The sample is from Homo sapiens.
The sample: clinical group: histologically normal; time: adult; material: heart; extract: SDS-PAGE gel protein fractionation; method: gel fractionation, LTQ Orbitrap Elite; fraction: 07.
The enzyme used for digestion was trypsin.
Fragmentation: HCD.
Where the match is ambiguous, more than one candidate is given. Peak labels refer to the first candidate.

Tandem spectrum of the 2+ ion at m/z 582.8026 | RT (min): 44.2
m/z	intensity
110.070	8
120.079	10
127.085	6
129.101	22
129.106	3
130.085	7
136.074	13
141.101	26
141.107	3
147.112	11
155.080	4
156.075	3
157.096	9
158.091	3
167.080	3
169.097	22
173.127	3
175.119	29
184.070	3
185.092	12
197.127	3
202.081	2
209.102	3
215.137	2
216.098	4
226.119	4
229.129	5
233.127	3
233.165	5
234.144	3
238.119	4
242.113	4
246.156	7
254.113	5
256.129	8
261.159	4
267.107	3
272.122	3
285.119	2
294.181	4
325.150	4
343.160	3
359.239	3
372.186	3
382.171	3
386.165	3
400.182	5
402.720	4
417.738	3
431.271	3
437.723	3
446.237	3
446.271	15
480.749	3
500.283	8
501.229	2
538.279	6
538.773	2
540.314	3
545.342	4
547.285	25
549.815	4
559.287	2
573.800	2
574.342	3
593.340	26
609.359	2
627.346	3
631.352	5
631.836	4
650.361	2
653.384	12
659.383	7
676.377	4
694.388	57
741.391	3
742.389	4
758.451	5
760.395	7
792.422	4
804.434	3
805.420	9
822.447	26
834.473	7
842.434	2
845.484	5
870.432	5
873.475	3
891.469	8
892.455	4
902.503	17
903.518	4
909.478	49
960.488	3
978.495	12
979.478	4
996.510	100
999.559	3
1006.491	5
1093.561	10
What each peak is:
  996.510 y9
  694.388 y6
  909.478 y8
  175.119 y1
  141.101 a2
  593.340 y5
  822.447 y7
  547.285 y10^2
  169.097 b2
  446.271 y4
  185.092 internal PS
  978.495 y9-H2O
  120.079 Imm-F
  1093.561 y10
  157.096 internal PS-CO
  805.420 y7-NH3
  256.129 b3
  891.469 y8-H2O
  246.156 y2
  538.279 y10-H2O^2
  400.182 internal PSSQ
  254.113 internal PSS-H2O
  229.129 y2-NH3
  325.150 b4-H2O
  892.455 y8-NH3
  216.098 internal SQ
  402.720 y7-H2O^2
  979.478 y9-NH3
  238.119 b3-H2O
  676.377 y6-H2O
  272.122 internal PSS
  158.091 y1-NH3
  804.434 y7-H2O
  446.237 y8-H2O^2
  359.239 y3
  167.080 internal PS-H2O
  343.160 b4
  573.800 parent-H2O^2
  538.773 y10-NH3^2
  501.229 internal PSSQT
Sequence: APSSQTFSLAR
Conf.: 0.99
Modified residues: none
Chemical formula: C50H81N15O17
Calculated monoisotopic mass: 1163.5935 Da
Intensity explained: 65%
Bond coverage: 10 of 10
Protein match: Myopalladin (MYPN, Q86TC9)
Position in protein: 712-722
Taxon: Homo sapiens
Neutral mass: 1163.591 Da